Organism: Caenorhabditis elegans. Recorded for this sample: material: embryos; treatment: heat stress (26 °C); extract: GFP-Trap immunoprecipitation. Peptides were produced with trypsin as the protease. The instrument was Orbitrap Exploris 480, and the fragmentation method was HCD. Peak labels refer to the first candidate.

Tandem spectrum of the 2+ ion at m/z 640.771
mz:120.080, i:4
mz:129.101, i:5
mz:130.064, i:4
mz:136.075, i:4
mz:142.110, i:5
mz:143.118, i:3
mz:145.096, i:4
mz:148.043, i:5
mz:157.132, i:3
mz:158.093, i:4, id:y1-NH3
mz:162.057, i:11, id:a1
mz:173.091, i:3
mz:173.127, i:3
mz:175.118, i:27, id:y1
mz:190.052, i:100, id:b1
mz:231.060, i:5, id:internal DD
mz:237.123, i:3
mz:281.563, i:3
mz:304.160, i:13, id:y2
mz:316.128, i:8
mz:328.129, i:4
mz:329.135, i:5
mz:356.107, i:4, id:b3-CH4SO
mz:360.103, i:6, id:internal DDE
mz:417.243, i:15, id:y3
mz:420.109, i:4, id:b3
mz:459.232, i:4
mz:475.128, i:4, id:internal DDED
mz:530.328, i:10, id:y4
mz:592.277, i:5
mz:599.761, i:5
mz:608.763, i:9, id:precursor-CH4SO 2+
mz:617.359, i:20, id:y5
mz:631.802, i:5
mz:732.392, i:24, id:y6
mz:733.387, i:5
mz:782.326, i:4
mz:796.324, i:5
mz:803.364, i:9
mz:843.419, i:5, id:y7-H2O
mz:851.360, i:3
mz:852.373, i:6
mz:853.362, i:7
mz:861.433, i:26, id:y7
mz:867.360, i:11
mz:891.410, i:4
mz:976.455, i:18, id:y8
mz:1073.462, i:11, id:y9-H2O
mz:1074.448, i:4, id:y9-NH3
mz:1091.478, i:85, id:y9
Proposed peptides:
1. [Acetyl]-M[Oxidation]DDEDSLLER (0.99)
Chemical formula: C50H81N13O24S
Theoretical neutral mass: 1279.5238 Da
Share of listed intensity explained: 74%
Bond coverage: 9 of 9
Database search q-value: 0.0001
From protein: YTH domain-containing protein (C15C6.3, Q9XVT2)